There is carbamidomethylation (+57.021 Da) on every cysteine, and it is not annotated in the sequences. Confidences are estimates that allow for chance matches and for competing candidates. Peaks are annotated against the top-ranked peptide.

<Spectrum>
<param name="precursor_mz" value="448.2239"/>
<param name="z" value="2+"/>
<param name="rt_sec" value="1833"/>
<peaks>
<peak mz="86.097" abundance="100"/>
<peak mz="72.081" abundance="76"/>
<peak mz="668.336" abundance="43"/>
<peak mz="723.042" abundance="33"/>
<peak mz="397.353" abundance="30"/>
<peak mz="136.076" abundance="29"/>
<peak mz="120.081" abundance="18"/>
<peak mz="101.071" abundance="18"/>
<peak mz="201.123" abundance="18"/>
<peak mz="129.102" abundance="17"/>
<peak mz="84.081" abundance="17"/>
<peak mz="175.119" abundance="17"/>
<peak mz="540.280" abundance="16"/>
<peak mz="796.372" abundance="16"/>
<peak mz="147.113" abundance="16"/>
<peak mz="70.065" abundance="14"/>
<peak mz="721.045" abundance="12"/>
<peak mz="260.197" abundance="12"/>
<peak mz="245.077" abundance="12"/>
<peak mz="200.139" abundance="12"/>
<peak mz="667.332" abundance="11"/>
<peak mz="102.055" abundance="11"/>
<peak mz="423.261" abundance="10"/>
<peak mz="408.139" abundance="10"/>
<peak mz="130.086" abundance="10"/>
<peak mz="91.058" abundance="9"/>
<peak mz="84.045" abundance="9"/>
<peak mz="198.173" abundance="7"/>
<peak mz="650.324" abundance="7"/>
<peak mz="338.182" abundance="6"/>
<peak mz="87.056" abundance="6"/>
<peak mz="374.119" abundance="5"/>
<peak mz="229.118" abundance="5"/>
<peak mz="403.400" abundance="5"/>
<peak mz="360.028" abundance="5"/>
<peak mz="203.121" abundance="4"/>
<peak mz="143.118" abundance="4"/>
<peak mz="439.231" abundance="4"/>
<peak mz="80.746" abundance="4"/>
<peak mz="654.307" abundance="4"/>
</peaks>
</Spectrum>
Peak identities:
mz,ion
147.113,y1 +K
260.197,y2 +L
423.261,y3 +Y
667.332,y5 +DE
796.372,y6 +E
229.118,b2 +VE
129.102,y1-H2O
130.086,y1-NH3
201.123,a2
245.077,int. ED
374.119,int. EDE
408.139,int. DEY
72.081,Imm-V
84.045,Imm-E-H2O
84.081,Imm-K-NH3
86.097,Imm-L/I
102.055,Imm-E
136.076,Imm-Y
Rank 1: VEDEYLK (99%)
Modifications: none
Elemental formula: C40H62N8O15
Precursor mass error: -0.2 ppm
Intensity explained: 58%
Order not fixed by the main ion series: D3-E4

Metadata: The specimen is from Schistosoma mansoni. Conditions of this sample: material: esophageal fragment of adult worm; time: adult, 45 days after mouse infection. The proteins were cleaved with trypsin. For these measurements the instrument was Q Exactive HF.